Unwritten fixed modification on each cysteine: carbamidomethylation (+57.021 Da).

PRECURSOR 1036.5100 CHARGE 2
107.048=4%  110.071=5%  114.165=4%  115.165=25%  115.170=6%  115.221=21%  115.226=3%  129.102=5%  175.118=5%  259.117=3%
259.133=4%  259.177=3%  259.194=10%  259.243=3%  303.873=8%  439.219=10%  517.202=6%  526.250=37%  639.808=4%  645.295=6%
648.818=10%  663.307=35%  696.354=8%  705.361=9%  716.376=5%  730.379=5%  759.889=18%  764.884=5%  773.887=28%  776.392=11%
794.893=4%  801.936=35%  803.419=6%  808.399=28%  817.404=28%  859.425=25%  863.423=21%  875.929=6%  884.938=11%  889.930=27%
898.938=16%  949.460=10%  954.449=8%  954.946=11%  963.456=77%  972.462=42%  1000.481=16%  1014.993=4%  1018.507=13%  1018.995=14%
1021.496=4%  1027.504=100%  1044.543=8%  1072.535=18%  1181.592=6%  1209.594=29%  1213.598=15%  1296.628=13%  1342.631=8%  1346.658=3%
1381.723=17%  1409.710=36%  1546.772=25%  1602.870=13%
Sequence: RTSSAQVEGGVHSLHSYEK
Estimated confidence: 99%
Molecular formula: C87H138N28O31
Monoisotopic mass: 2071.0083 Da
Explained intensity: 72%
Bonds covered: 10 of 18
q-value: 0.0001
Source protein: Inosine-5'-monophosphate dehydrogenase 2 (IMPDH2, P12268)
Position in protein: 493-511
Neutral mass: 2071.005 Da
Peak labels: 110.071 is H immonium | 129.102 is y_1-H2O | 439.219 is y_3 | 517.202 is internal-HSYE | 526.250 is y_4 | 639.808 is b_13-H2O++ | 645.295 is y_5-H2O | 648.818 is b_13++ | 663.307 is y_5 | 696.354 is b_14-H2O++ | 705.361 is b_14++ | 730.379 is b_7 | 764.884 is b_15-H2O++ | 773.887 is b_15++ | 776.392 is y_6 | 808.399 is b_16-H2O++ | 817.404 is b_16++ | 859.425 is b_8 | 863.423 is y_7 | 889.930 is b_17-H2O++ | 898.938 is b_17++ | 949.460 is y_18-H2O++ | 954.449 is b_18-H2O++ | 954.946 is b_18-NH3++ | 963.456 is b_18++ | 1000.481 is y_8 | 1027.504 is p-H2O++ | 1044.543 is a_11 | 1072.535 is b_11 | 1181.592 is a_12 | 1209.594 is b_12 | 1213.598 is y_11 | 1296.628 is b_13 | 1342.631 is y_12 | 1381.723 is a_14 | 1409.710 is b_14 | 1546.772 is b_15

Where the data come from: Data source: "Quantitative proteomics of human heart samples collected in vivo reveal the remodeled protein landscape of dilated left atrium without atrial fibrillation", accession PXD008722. Sample origin: Homo sapiens. Sample conditions: material: right atrium biopsy; clinical group: mitral valve regurgitation; fraction: 2. The protein sample was treated with trypsin for digestion. Mass spectrometer Q Exactive, fragmentation HCD.